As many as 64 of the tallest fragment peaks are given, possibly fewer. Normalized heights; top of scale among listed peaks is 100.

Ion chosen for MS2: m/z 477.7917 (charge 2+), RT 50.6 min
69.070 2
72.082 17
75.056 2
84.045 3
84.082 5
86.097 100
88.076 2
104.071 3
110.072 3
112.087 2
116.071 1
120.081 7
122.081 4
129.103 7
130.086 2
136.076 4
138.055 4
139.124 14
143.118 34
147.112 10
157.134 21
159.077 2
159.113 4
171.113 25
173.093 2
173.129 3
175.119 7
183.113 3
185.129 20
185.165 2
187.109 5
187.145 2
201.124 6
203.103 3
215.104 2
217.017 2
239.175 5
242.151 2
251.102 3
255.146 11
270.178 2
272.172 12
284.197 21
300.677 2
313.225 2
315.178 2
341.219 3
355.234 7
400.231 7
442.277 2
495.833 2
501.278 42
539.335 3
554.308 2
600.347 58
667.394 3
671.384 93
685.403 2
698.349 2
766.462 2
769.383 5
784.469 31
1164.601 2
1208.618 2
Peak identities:
175.119 → y1
272.172 → y2
400.231 → y3
501.278 → y4
600.347 → y5
300.677 → y5^2
671.384 → y6
784.469 → y7
171.113 → b2
284.197 → b3
355.234 → b4
255.146 → y2-NH3
766.462 → y7-H2O
143.118 → a2
157.134 → int(IA-CO)
173.129 → int(VT-CO)
183.113 → int(VT-H2O)
185.129 → int(IA)
201.124 → int(VT)
72.082 → immonium V
84.045 → immonium Q-NH3
86.097 → immonium L/I
112.087 → immonium R-NH3
Shortlist: {"GIIAVTQPR": "secure, 99%"}
Mods: none
Formula: C42H75N13O12
Calculated mass: 953.5658 Da
Cleavages seen: 7 of 8
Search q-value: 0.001
From protein: ATP-dependent RNA helicase DHX33 (DHX33, Q9H6R0)
Location: 120-128
Residues the ladder does not order: G1-I2

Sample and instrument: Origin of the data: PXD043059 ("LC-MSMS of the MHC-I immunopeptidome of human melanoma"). Species: Homo sapiens. Conditions of this sample: extract: MHC class I immunoprecipitated peptides. These peptides were analyzed without prior protease digestion. The data come from orbitrap.